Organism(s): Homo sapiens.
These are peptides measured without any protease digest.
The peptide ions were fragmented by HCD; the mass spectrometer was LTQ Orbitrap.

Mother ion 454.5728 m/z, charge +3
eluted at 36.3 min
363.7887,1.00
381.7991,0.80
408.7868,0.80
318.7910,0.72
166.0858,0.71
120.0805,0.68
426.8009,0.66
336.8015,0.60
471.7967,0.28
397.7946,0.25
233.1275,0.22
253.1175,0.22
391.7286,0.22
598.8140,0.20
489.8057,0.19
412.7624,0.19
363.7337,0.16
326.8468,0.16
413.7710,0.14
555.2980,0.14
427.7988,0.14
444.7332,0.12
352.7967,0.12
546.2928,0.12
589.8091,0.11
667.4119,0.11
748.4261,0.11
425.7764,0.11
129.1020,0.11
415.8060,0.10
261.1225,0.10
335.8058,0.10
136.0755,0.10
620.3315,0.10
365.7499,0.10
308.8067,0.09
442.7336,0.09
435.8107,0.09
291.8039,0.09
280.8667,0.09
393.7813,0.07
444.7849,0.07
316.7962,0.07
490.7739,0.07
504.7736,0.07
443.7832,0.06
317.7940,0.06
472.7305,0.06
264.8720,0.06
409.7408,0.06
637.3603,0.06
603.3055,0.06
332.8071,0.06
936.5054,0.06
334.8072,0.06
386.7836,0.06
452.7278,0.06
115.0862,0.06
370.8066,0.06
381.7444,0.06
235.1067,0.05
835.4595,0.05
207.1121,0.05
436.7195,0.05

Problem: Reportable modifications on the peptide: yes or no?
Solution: No.

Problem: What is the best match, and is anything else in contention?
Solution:
1. KRFGMKPYTSF | very high

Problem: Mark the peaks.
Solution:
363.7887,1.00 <n/a>
381.7991,0.80 <n/a>
408.7868,0.80 <n/a>
318.7910,0.72 <n/a>
166.0858,0.71 <y1>
120.0805,0.68 <F immonium>
426.8009,0.66 <n/a>
336.8015,0.60 <n/a>
471.7967,0.28 <n/a>
397.7946,0.25 <n/a>
233.1275,0.22 <n/a>
253.1175,0.22 <y2>
391.7286,0.22 <n/a>
598.8140,0.20 <b10++>
489.8057,0.19 <n/a>
412.7624,0.19 <n/a>
363.7337,0.16 <n/a>
326.8468,0.16 <n/a>
413.7710,0.14 <n/a>
555.2980,0.14 <b9++>
427.7988,0.14 <n/a>
444.7332,0.12 <n/a>
352.7967,0.12 <n/a>
546.2928,0.12 <b9-H2O++>
589.8091,0.11 <b10-H2O++>
667.4119,0.11 <n/a>
748.4261,0.11 <b6>
425.7764,0.11 <n/a>
129.1020,0.11 <n/a>
415.8060,0.10 <n/a>
261.1225,0.10 <n/a>
335.8058,0.10 <n/a>
136.0755,0.10 <Y immonium>
620.3315,0.10 <b5>
365.7499,0.10 <n/a>
308.8067,0.09 <n/a>
442.7336,0.09 <n/a>
435.8107,0.09 <n/a>
291.8039,0.09 <n/a>
280.8667,0.09 <n/a>
393.7813,0.07 <n/a>
444.7849,0.07 <n/a>
316.7962,0.07 <n/a>
490.7739,0.07 <n/a>
504.7736,0.07 <b8++>
443.7832,0.06 <n/a>
317.7940,0.06 <n/a>
472.7305,0.06 <n/a>
264.8720,0.06 <n/a>
409.7408,0.06 <n/a>
637.3603,0.06 <n/a>
603.3055,0.06 <b5-NH3>
332.8071,0.06 <n/a>
936.5054,0.06 <n/a>
334.8072,0.06 <n/a>
386.7836,0.06 <n/a>
452.7278,0.06 <n/a>
115.0862,0.06 <n/a>
370.8066,0.06 <n/a>
381.7444,0.06 <n/a>
235.1067,0.05 <y2-H2O>
835.4595,0.05 <n/a>
207.1121,0.05 <n/a>
436.7195,0.05 <n/a>

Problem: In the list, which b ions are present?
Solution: b5, b6, b8, b9 and b10.

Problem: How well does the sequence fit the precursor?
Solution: By calculation the m/z is 454.5727, which means an error of +0.3 ppm.

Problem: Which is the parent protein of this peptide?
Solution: Prostaglandin G/H synthase 1 (PTGS1, P23219), residues 467 to 477.